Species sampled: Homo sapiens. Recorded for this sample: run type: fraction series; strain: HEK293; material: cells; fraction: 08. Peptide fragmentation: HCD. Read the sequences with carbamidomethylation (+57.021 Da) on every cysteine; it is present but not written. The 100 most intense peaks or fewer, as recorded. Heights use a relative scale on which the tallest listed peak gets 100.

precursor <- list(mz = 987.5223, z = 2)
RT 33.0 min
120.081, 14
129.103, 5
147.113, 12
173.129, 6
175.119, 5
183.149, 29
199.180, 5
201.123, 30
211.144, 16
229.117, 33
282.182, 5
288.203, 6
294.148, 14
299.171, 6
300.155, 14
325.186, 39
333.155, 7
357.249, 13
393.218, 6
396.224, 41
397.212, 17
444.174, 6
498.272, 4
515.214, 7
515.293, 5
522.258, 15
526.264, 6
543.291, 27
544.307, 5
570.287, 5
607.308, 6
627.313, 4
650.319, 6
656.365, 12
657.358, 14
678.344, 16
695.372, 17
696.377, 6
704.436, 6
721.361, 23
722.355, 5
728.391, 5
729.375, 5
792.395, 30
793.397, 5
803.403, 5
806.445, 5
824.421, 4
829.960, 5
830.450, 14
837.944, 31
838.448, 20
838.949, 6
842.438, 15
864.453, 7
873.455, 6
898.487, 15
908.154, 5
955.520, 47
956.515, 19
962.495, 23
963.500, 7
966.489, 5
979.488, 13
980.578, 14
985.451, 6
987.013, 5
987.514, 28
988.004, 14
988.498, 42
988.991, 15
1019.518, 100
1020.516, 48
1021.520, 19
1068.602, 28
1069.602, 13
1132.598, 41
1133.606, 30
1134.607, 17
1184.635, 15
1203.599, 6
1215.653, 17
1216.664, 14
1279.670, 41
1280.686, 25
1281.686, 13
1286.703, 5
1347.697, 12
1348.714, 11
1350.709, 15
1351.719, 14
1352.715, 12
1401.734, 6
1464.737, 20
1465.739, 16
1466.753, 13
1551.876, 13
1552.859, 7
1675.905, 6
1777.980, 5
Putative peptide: DLAPINAFIGGLAAQEVM[Oxidation]K (prob. 99%)
Formula: C88H144N22O27S; Calculated monoisotopic mass: 1973.0292 Da; Error: +0.4 ppm; Backbone bonds with an ion: 16 of 18; Taxon: Homo sapiens; Precursor neutral mass: 1973.030 Da
Fragment ions: 1019.518 is y10 | 1020.516 is y10 13C | 955.520 is b9 | 1279.670 is y12 | 396.224 is internal APIN | 1132.598 is y11 | 325.186 is internal PIN | 229.117 is b2 | 837.944 is y16++ | 201.123 is a2 | 1133.606 is y11 13C | 792.395 is y7 | 183.149 is internal PI-CO | 987.514 is precursor++ | 1068.602 is y11-CH4SO | 543.291 is internal PINAF | 962.495 is y9 | 721.361 is y6 | 838.448 is y16++ 13C | 1464.737 is y14 | 956.515 is b9 13C | 1021.520 is y10 13C2 | 695.372 is b7 | 1134.607 is y11 13C2 | 397.212 is b4 | 678.344 is b7-NH3 | 1465.739 is y14 13C | 211.144 is internal PI | 522.258 is y4 | 1350.709 is y13 | 842.438 is b8 | 120.081 is immonium F | 1351.719 is y13 13C | 300.155 is b3 | 294.148 is y2 | 657.358 is y6-CH4SO | 1466.753 is y14 13C2 | 1069.602 is y11-CH4SO 13C | 1352.715 is y13 13C2 | 147.113 is y1 | 963.500 is y9 13C | 333.155 is internal NAF | 864.453 is y17-H2O++ | 607.308 is b6-NH3 | 838.949 is y16++ 13C2 | 650.319 is y5 | 873.455 is y17++ | 299.171 is internal INA | 696.377 is b7 13C | 393.218 is y3 | 793.397 is y7 13C | 1286.703 is y13-CH4SO | 728.391 is y7-CH4SO | 129.103 is y1-H2O | 282.182 is internal LAP | 824.421 is b8-H2O